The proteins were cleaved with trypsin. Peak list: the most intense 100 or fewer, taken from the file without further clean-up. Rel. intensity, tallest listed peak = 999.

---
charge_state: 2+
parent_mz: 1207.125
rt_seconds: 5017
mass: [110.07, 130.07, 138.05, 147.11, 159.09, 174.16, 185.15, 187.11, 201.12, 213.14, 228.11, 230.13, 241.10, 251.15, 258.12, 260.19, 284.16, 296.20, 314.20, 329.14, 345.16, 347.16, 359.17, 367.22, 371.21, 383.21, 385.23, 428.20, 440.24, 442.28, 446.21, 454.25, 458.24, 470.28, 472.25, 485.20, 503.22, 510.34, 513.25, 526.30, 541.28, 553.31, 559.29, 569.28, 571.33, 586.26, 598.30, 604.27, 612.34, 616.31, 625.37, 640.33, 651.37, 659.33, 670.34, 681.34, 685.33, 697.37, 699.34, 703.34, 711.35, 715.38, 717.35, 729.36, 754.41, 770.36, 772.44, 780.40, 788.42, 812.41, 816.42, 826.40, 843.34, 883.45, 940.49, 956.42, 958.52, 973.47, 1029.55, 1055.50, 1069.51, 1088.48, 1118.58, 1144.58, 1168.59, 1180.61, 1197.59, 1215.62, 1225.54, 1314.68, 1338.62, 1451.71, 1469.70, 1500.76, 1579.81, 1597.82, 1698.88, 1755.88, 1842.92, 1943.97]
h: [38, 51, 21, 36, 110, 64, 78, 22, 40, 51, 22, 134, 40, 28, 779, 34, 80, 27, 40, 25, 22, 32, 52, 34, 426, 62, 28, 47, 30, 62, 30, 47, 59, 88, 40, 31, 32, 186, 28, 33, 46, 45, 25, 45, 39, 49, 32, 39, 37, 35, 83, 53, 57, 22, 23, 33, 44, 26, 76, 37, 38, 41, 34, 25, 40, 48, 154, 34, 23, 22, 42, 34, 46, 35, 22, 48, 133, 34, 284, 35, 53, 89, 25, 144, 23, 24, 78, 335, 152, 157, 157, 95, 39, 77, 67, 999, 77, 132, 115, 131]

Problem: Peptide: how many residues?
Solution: 21 residues long.

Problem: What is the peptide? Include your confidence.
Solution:
* WAIVTSGTPWVADAWFDHILK | firm, 99%

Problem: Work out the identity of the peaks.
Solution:
| m/z | ion |
|---|---|
| 510.34 | y4 |
| 625.37 | y5 |
| 772.44 | y6 |
| 958.52 | y7 |
| 1029.55 | y8 |
| 1144.58 | y9 |
| 1215.62 | y10 |
| 1314.68 | y11 |
| 1500.76 | y12 |
| 1597.82 | y13 |
| 1755.88 | y15 |
| 1842.92 | y16 |
| 1943.97 | y17 |
| 258.12 | b2 |
| 371.21 | b3 |
| 470.28 | b4 |
| 571.33 | b5 |
| 715.38 | b7 |
| 816.42 | b8 |
| 1579.81 | y13-H2O |
| 553.31 | b5-H2O |
| 697.37 | b7-H2O |
| 1180.61 | b11-H2O |
| 230.13 | a2 |
| 442.28 | a4 |
| 201.12 | internal VT |
| 251.15 | internal HI |
| 347.16 | internal TSGT |
| 383.21 | internal PWV |
| 513.25 | internal FDHI |
| 569.28 | internal PWVAD |
| 110.07 | imm H |
| 159.09 | imm W |

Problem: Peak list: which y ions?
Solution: y4, y5, y6, y7, y8, y9, y10, y11, y12, y13, y15, y16 and y17.

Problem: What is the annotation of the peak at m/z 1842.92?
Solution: The ion observed at m/z 1842.92 is y16. It represents the last 16 residues (SGTPWVADAWFDHILK), charge 1+.

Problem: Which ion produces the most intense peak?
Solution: Peak at m/z 1597.82, assigned y13: the last 13 residues (PWVADAWFDHILK), charge 1+.